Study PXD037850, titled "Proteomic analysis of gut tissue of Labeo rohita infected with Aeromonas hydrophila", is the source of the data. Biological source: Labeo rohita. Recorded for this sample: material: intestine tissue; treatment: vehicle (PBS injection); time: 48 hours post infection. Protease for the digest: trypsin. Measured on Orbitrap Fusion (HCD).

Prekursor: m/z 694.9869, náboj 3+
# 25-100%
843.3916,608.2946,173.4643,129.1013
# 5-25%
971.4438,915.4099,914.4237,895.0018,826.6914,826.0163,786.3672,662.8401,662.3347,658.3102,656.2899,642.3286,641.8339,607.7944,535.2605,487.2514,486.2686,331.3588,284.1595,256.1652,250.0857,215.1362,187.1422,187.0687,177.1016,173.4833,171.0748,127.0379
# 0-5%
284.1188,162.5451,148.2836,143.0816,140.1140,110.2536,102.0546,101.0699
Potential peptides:
  GGEKPQQGQDSGAGGAGDGQGPK 90%
Calculated mass: 2081.9362 Da
Precursor mass error: +1.3 ppm
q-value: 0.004
Observed mass: 2081.939 Da
Explained peaks: 486.2686 (y5); 658.3102 (y7 +GD); 786.3672 (y9 +GA); 843.3916 (y10 +G); 914.4237 (y11 +A); 971.4438 (y12 +G); 129.1013 (y1-H2O); 284.1595 (y3-NH3); 101.0699 (imm. Q); 102.0546 (imm. E)